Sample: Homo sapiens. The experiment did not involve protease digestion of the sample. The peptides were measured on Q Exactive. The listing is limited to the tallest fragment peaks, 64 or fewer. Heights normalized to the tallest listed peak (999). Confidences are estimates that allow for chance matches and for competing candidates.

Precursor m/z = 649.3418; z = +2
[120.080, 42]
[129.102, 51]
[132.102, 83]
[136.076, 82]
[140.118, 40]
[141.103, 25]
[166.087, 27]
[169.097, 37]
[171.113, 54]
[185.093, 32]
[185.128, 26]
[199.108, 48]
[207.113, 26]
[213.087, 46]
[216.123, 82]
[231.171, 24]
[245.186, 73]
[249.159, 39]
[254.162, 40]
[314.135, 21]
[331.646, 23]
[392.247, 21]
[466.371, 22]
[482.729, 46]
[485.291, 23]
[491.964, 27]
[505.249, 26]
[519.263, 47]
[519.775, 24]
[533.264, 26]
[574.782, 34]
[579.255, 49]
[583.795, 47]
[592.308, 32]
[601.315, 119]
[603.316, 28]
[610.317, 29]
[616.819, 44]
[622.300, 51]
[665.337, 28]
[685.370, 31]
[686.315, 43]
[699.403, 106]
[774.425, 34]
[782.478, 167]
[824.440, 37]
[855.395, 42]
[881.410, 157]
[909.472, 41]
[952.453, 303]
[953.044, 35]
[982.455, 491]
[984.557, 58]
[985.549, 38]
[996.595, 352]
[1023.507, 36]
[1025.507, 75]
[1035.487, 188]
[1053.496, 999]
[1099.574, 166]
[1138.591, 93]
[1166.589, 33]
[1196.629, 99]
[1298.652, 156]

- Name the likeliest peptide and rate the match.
  TPDSERPAQALL
Match confidence: 99%

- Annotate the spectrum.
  {"1053.50": "b10", "982.46": "b9", "1035.49": "b10-H2O", "1099.57": "y10", "1196.63": "y11", "1138.59": "a11", "132.10": "y1", "1025.51": "a10", "245.19": "y2", "171.11": "a2", "199.11": "b2", "583.80": "b11++", "482.73": "b9-H2O++", "213.09": "int(PD)", "686.32": "b6", "254.16": "int(RP)", "169.10": "int(PA)", "1166.59": "b11", "185.09": "int(PD-CO)", "185.13": "int(AL)", "141.10": "int(PA-CO)", "314.14": "b3"}

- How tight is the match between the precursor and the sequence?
  We calculate m/z 649.3410, so the error is +1.3 ppm.